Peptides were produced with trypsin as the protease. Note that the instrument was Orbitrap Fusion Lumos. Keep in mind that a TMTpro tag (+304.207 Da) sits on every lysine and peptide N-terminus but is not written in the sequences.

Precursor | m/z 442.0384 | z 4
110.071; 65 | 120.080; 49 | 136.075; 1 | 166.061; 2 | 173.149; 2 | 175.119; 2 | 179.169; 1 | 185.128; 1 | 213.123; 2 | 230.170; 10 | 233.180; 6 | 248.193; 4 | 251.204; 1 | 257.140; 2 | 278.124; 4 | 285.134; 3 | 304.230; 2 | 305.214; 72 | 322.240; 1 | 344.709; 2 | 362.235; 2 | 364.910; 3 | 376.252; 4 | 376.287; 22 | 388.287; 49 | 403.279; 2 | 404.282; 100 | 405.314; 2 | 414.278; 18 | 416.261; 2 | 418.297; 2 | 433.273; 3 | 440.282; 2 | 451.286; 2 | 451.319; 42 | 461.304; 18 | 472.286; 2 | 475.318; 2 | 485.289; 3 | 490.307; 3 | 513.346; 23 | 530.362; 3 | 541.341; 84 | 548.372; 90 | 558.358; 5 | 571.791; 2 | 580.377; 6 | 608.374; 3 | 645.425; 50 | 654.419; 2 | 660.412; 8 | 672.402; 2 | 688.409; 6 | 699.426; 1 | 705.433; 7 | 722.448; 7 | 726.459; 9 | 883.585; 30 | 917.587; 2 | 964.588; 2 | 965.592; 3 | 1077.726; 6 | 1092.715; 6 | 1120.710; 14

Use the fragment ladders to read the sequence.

The precursor at m/z 442.0384, charge 4+, has a neutral mass of 1764.124 Da.

y ladder as read from the C-terminus, with water plus a proton (19.018) as the base:
y1 451.319: +432.301 = K(+304.21)
y2 548.372: +97.053 = P
y3 645.425: +97.053 = P
y4 1077.726: +432.301 = K(+304.21)
Delta mass, final y ion to intact peptide (MH+): 687.41 = an open gap

Beginning at a proton (1.007), read the b ions from the N-terminus:
b1 404.282: +403.275 = V with the terminal +304.21
b2 541.341: +137.059 = H
b3 688.409: +147.068 = F
b4 1120.710: +432.301 = K(+304.21)
The gap from the last b ion to the whole peptide (MH+, less water) is 626.41, which corresponds to an open gap

The peptide in the match is VHFKPPK, at 1764.123 Da by calculation.

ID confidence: confident, 99%
Assigned peaks: 110.07 [imm H]; 120.08 [imm F]; 257.14 [internal HF-CO]; 285.13 [internal HF]; 305.21 [cleaved tag]; 344.71 [b3^2]; 376.29 [a1]; 404.28 [b1]; 451.32 [y1]; 513.35 [a2]; 530.36 [y2-H2O]; 541.34 [b2]; 548.37 [y2]; 580.38 [internal FK]; 645.43 [y3]; 660.41 [a3]; 688.41 [b3]; 1077.73 [y4]; 1092.72 [a4]; 1120.71 [b4]